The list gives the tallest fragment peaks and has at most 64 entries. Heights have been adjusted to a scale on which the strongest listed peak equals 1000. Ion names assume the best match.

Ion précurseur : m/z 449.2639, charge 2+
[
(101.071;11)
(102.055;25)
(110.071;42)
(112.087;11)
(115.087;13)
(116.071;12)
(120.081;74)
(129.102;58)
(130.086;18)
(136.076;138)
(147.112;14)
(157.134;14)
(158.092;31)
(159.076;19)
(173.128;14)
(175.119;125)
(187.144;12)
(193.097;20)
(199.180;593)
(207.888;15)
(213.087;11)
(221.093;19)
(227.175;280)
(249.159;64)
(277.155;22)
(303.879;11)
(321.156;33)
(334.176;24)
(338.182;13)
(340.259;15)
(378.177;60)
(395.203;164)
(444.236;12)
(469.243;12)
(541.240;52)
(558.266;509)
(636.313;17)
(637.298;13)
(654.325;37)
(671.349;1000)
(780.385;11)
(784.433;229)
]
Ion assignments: 175.12 y1+; 338.18 y2+; 395.20 y3+; 558.27 y4+; 671.35 y5+; 784.43 y6+; 227.18 b2+; 340.26 b3+; 158.09 y1-NH3+; 321.16 y2-NH3+; 378.18 y3-NH3+; 541.24 y4-NH3+; 654.33 y5-NH3+; 199.18 a2+; 193.10 internal-YG-CO; 221.09 internal-YG; 249.16 internal-LY-CO; 277.16 internal-LY; 334.18 internal-LYG; 112.09 imm R-NH3; 136.08 imm Y
Proposed peptide: LLLYGYR
How sure: almost certain
Modifications: none; Elemental formula: C44H68N10O10; Calculated mass: 896.5120 Da; Precursor error: +1.4 ppm; Matched intensity: 89%; Bond coverage: 6 of 6; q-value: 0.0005; Species: Homo sapiens; Neutral mass: 896.513 Da; Residues the ladder does not order: none

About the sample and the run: Species of origin: Homo sapiens. The sample: material: right atrium biopsy; clinical group: mitral valve regurgitation; fraction: 6. Digestion: trypsin. Fragmentation was carried out by HCD, with Q Exactive as the instrument.